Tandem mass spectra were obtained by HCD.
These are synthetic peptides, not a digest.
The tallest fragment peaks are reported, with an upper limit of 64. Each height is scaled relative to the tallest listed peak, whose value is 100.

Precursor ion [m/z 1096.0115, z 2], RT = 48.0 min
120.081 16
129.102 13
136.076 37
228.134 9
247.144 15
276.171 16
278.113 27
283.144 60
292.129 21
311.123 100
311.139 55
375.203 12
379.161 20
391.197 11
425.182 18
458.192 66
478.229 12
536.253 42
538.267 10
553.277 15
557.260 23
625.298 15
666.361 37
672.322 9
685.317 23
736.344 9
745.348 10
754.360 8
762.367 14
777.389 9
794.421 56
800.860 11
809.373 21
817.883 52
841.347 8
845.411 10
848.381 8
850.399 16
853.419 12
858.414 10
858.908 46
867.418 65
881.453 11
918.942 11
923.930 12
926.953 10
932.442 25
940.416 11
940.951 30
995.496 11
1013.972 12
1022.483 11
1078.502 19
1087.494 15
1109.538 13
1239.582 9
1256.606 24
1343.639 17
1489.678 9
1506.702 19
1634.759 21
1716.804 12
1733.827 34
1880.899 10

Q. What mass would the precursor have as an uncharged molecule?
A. Taking the proton mass 1.00728 off the m/z and then multiplying by 2 gives 2190.008 Da.

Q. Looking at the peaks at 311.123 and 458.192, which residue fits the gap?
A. Difference 147.069, in line with phenylalanine (F) (residue mass 147.068).

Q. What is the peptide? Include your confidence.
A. YNFKIQSNNFSYQVFYE (confidence 0.99)

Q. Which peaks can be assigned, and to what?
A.
| m/z | ion |
|---|---|
| 120.081 | Imm-F |
| 136.076 | Imm-Y |
| 228.134 | internal QV |
| 247.144 | internal VF |
| 276.171 | internal FK |
| 278.113 | b2 |
| 283.144 | internal FY-CO |
| 292.129 | internal YQ |
| 311.123 | y2 |
| 311.139 | internal FY |
| 375.203 | internal QVF |
| 379.161 | internal SYQ |
| 391.197 | internal YQV |
| 425.182 | b3 |
| 458.192 | y3 |
| 478.229 | internal SYQV |
| 536.253 | b4-NH3 |
| 538.267 | internal YQVF |
| 553.277 | b4 |
| 557.260 | y4 |
| 666.361 | b5 |
| 672.322 | b11^2 |
| 685.317 | y5 |
| 777.389 | b6-NH3 |
| 794.421 | b6 |
| 809.373 | b13-NH3^2 |
| 817.883 | b13^2 |
| 848.381 | y6 |
| 858.414 | b14-H2O^2 |
| 858.908 | b14-NH3^2 |
| 867.418 | b14^2 |
| 881.453 | b7 |
| 932.442 | b15-NH3^2 |
| 940.951 | b15^2 |
| 995.496 | b8 |
| 1013.972 | b16-NH3^2 |
| 1022.483 | b16^2 |
| 1087.494 | precursor-NH3^2 |
| 1109.538 | b9 |
| 1239.582 | b10-NH3 |
| 1256.606 | b10 |
| 1343.639 | b11 |
| 1489.678 | b12-NH3 |
| 1506.702 | b12 |
| 1634.759 | b13 |
| 1716.804 | b14-NH3 |
| 1733.827 | b14 |
| 1880.899 | b15 |